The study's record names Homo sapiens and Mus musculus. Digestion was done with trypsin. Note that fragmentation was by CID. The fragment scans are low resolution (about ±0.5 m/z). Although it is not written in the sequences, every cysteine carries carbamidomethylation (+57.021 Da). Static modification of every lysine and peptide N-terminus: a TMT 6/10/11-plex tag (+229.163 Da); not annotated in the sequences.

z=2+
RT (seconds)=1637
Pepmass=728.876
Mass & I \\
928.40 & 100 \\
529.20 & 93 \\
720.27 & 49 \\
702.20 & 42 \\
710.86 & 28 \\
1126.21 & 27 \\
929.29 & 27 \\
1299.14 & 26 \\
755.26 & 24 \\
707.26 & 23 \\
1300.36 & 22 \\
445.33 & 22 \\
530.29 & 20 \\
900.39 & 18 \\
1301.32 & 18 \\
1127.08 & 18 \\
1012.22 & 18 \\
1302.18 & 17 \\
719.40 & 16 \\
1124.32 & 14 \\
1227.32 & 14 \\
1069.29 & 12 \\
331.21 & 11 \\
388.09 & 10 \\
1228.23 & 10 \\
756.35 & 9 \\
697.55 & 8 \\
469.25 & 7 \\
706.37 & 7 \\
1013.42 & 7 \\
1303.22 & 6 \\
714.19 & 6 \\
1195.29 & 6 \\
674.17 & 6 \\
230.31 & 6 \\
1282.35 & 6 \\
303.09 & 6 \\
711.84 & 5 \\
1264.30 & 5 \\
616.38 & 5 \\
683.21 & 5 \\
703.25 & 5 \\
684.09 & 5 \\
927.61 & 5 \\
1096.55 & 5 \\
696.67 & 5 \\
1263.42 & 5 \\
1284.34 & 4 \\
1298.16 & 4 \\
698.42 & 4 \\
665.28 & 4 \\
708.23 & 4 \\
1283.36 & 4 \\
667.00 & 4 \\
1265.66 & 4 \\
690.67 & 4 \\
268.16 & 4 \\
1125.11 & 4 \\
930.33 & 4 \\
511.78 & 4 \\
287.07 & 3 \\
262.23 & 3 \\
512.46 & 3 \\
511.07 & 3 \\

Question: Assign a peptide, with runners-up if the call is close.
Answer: TGGPCPEPVASR, probability 99%

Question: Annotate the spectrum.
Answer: 529.20 = y5, 755.26 = y7, 1012.22 = y9, 1069.29 = y10, 1126.21 = y11, 331.21 = b1, 388.09 = b2, 445.33 = b3, 702.20 = b5, 928.40 = b7, 1124.32 = b9, 1195.29 = b10, 1282.35 = b11, 511.07 = y5-H2O, 303.09 = a1, 674.17 = a5, 900.39 = a7, 530.29 = y5 isotope, 703.25 = b5 isotope, 756.35 = y7 isotope, 929.29 = b7 isotope, 1127.08 = y11 isotope, 1283.36 = b11 isotope